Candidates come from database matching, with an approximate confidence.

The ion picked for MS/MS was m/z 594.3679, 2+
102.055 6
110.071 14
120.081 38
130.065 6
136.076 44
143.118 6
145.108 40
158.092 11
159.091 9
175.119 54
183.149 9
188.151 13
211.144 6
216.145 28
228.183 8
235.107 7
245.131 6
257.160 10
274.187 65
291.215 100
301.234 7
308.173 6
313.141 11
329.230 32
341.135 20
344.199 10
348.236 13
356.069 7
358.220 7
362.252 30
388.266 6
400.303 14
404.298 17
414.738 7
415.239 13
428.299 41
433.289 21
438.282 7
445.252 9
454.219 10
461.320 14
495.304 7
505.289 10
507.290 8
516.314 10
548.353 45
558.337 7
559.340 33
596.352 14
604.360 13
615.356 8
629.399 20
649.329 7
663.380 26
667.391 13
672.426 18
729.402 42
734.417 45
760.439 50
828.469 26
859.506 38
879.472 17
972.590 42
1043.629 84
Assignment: (itraq4)-ALVMLLEVR
Certainty: 0.99
Share of listed intensity explained: 40% | Backbone bonds with an ion: 7 of 8 | Observed mass: 1186.721 Da
Interpreted peaks:
102.055 6 E immonium
110.071 14 unknown
120.081 38 unknown
130.065 6 unknown
136.076 44 unknown
143.118 6 unknown
145.108 40 whole tag
158.092 11 y1-NH3
159.091 9 unknown
175.119 54 y1
183.149 9 unknown
188.151 13 a1
211.144 6 unknown
216.145 28 b1
228.183 8 unknown
235.107 7 unknown
245.131 6 unknown
257.160 10 y2-NH3
274.187 65 y2
291.215 100 unknown
301.234 7 a2
308.173 6 unknown
313.141 11 unknown
329.230 32 b2
341.135 20 unknown
344.199 10 internal-LVM
348.236 13 unknown
356.069 7 unknown
358.220 7 unknown
362.252 30 unknown
388.266 6 unknown
400.303 14 a3
404.298 17 unknown
414.738 7 unknown
415.239 13 unknown
428.299 41 b3
433.289 21 unknown
438.282 7 unknown
445.252 9 unknown
454.219 10 unknown
461.320 14 unknown
495.304 7 unknown
505.289 10 unknown
507.290 8 unknown
516.314 10 y4
548.353 45 unknown
558.337 7 unknown
559.340 33 b4
596.352 14 unknown
604.360 13 unknown
615.356 8 unknown
629.399 20 y5
649.329 7 unknown
663.380 26 unknown
667.391 13 unknown
672.426 18 b5
729.402 42 unknown
734.417 45 unknown
760.439 50 y6
828.469 26 unknown
859.506 38 y7
879.472 17 unknown
972.590 42 y8
1043.629 84 unknown

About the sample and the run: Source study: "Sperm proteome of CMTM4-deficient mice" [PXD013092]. Sample: Mus musculus. Recorded for this sample: material: sperm; itraq mix: Cmtm4 knockout and wild type. The peptides result from digestion with trypsin. Which instrument? Q Exactive.